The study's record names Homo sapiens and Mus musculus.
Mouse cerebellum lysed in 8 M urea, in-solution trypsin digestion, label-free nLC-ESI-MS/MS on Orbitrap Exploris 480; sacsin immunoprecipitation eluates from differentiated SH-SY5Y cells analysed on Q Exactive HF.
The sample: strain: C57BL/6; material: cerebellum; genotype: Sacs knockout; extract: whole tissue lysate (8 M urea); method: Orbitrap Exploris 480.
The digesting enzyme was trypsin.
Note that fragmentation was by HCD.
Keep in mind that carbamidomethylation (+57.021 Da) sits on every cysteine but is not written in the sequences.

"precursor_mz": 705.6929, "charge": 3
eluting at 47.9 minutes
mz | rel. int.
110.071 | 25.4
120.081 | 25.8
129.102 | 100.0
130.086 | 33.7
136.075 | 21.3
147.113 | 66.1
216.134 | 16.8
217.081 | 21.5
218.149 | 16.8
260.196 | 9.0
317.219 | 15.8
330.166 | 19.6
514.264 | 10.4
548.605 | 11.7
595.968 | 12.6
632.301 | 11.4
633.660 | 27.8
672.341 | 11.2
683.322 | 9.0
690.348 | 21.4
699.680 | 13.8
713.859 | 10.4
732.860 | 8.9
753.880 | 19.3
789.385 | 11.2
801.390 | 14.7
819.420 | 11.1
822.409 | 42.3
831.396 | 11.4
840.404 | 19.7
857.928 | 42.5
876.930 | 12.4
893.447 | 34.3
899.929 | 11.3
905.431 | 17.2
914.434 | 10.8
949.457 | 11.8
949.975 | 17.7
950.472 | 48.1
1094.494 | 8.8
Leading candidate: TDLAAHEERVNEVSQFAAK
Estimated probability: 90%
Modifications: none
Monoisotopic mass: 2114.0392 Da
Error: +8.3 ppm
Explained intensity: 68%
Backbone bonds with an ion: 10 of 18
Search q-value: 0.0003
From protein: Spectrin alpha chain, non-erythrocytic 1 (Sptan1, P16546)
Taxon: Mus musculus
Marked peaks: imm(H) at 110.071 | imm(F) at 120.081 | y1-H2O+ at 129.102 | y1-NH3+ at 130.086 | y1+ at 147.113 | b2+ at 217.081 | y2+ at 218.149 | b3+ at 330.166 | EERV internal at 514.264 | y16+++ at 595.968 | y17+++ at 633.660 | b12++ at 683.322 | parent-H2O+++ at 699.680 | b13++ at 732.860 | y13++ at 753.880 | y14++ at 822.409 | b15-H2O++ at 831.396 | b15++ at 840.404 | y15++ at 857.928 | y16++ at 893.447 | b16-NH3++ at 905.431 | b17++ at 949.457